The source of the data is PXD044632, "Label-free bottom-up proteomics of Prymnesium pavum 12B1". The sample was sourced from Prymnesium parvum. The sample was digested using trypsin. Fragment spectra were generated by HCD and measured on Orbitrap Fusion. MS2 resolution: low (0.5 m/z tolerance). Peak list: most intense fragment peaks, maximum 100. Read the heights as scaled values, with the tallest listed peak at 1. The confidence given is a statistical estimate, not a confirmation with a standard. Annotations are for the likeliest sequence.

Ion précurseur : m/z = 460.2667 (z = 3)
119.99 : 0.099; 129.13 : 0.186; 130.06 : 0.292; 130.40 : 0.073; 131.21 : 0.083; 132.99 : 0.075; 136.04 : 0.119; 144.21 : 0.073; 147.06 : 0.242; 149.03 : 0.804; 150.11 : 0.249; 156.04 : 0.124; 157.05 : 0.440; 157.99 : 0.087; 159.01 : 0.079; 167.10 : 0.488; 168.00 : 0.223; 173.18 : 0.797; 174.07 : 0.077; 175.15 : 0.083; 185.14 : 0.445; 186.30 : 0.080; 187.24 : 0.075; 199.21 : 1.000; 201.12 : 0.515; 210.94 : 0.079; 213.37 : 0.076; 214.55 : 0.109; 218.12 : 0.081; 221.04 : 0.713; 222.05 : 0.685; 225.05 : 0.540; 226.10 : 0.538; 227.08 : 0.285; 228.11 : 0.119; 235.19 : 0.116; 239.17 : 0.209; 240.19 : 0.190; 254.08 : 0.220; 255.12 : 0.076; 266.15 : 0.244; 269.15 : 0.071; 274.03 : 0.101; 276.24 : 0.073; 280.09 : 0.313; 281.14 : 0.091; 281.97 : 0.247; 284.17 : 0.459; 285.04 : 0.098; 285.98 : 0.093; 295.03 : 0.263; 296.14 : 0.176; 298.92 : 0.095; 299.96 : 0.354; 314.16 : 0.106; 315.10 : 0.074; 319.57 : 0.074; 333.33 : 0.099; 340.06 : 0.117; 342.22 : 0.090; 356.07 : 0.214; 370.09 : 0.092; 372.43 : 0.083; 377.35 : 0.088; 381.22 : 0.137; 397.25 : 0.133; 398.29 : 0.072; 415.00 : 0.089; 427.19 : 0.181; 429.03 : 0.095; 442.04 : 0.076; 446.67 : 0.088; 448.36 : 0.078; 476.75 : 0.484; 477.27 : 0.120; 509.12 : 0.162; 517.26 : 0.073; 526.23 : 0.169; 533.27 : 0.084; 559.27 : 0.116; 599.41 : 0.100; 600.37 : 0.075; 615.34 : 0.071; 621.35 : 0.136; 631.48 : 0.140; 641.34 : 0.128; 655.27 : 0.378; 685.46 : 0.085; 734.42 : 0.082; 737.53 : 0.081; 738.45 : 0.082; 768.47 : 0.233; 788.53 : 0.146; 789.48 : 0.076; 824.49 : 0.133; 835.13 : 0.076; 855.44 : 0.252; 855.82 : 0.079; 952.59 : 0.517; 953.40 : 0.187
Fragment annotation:
147.06  y(1) +K
284.17  y(2) +H
397.25  y(3) +L
526.23  y(4) +E
655.27  y(5) +E
768.47  y(6) +L
855.44  y(7) +S
952.59  y(8) +P
476.75  y(8)²⁺
533.27  y(9)²⁺ +L
314.16  b(3) +LLS
130.06  y(1)-NH3
266.15  y(2)-H2O
199.21  a(2) or y(3)²⁺
427.19  b(4) or b(8)²⁺
953.40  y(8) 13C
Peptide candidates:
  LLSLPSLEELHK | 99%
Formula: C63H107N15O19; Calculated mass: 1377.7868 Da; Intensity explained: 25%; Bonds covered: 9 of 11; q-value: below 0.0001; Species: Prymnesium parvum; Measured neutral mass: 1377.778 Da